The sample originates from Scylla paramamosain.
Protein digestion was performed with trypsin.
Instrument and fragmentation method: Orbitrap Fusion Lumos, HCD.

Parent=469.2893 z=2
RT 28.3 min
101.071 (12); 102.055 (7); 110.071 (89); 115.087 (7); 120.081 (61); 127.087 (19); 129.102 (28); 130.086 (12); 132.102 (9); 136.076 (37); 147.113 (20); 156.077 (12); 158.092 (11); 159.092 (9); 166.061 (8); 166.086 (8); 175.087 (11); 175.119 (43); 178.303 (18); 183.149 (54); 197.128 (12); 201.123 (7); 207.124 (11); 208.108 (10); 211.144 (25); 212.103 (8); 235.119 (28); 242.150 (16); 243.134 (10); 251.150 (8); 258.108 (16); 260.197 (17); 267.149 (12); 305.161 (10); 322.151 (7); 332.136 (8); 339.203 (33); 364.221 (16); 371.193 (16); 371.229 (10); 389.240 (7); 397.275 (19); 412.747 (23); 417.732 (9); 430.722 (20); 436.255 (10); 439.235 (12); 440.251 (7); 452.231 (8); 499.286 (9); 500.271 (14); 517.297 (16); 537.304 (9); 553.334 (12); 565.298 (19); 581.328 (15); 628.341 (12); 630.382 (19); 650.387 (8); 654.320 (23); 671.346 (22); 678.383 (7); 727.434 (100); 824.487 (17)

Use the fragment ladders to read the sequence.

The precursor at m/z 469.2893 with charge 2+ has a neutral mass of 936.564 Da.

Take water plus a proton (19.018) as the start and read the y series from the C-terminus:
y1 147.113: +128.095 = K
y2 260.197: +113.084 = L/I
y3 389.240: +129.043 = E
y4 517.297: +128.057 = Q
y5 630.382: +113.085 = L/I
y6 727.434: +97.052 = P
y7 824.487: +97.053 = P
From: last y ion; to: whole peptide (MH+); difference: 113.08 = L/I

From a start of one proton (1.007), the b ions read from the N-terminal end:
b2 211.144: +210.137 = a mass that would fit L/I + P
b? 678.383: +467.239 = a gap, not read here
Delta (MH+ - H2O - last b): 241.18 = a mass that would fit K + L/I

Match = LPPLQELK, mass (calc.) = 936.564 Da. The ladders do not distinguish L from I.

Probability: 99%
Assignments: 101.071 is immonium Q, 102.055 is immonium E, 129.102 is y(1)-H2O, 130.086 is y(1)-NH3, 147.113 is y(1), 183.149 is a(2), 211.144 is b(2), 260.197 is y(2), 339.203 is int PLQ, 364.221 is y(6)^2, 371.193 is int LQE, 371.229 is y(3)-H2O, 389.240 is y(3), 412.747 is y(7)^2, 436.255 is int PPLQ, 499.286 is y(4)-H2O, 500.271 is y(4)-NH3, 517.297 is y(4), 565.298 is int PPLQE, 581.328 is int PLQEL, 630.382 is y(5), 650.387 is a(6), 678.383 is b(6), 727.434 is y(6), 824.487 is y(7)